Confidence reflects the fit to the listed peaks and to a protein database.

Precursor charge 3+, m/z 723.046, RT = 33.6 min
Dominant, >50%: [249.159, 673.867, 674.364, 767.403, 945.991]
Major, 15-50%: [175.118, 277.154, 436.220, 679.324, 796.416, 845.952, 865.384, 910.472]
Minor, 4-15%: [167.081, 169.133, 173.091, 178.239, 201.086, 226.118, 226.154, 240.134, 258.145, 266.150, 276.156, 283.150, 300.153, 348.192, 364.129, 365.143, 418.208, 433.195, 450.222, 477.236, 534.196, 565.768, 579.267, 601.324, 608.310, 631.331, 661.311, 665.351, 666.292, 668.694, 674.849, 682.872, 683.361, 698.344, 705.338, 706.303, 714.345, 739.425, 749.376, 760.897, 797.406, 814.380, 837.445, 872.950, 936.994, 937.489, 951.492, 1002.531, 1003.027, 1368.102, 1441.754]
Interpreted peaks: 276.156 = y2+ +EK; 450.222 = y4+ +SS; 579.267 = y5+ +E; 760.897 = y14++; 796.416 = y15++ +A; 845.952 = y16++ +V; 910.472 = y17++ +E; 945.991 = y18++ +A; 1002.531 = y19++ +L; 668.694 = y19+++; 277.154 = b2+ +YL; 348.192 = b3+ +A; 477.236 = b4+ +E; 258.145 = y2-H2O+; 173.091 = y3-H2O++; 433.195 = y4-NH3+; 661.311 = y6-NH3+; 837.445 = y16-NH3++; 936.994 = y18-H2O++; 937.489 = b18-H2O++; 249.159 = a2+; 300.153 = internal AEV; 1003.027 = y19++ isotope
Shortlist:
1) YLAEVATGEKRATVVESSEK	90%
Chemical formula: C93H155N25O34; Share of listed intensity explained: 41%; Cleavages seen: 9 of 19; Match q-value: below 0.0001; Observed mass: 2166.116 Da; Order taken from the database: T7-V15, E19-K20

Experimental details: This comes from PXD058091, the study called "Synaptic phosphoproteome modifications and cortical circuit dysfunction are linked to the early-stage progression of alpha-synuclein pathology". Sample origin: Mus musculus. Mice were injected in the cortex or striatum with mouse alpha-synuclein preformed fibrils (PFFs) or monomeric alpha-synuclein as control to model early synucleinopathy. Phosphoproteomics of sensorimotor cortex homogenates 3 months post-injection compares PFF- versus monomer-injected animals for each injection site. Experimental condition: strain: C57; material: sensorimotor cortex homogenate; treatment: alpha-synuclein preformed fibrils; time: 3 months post-injection; extract: phosphopeptide enrichment (PolyMAC). The protease here was trypsin. Measured on Orbitrap Fusion Lumos (HCD).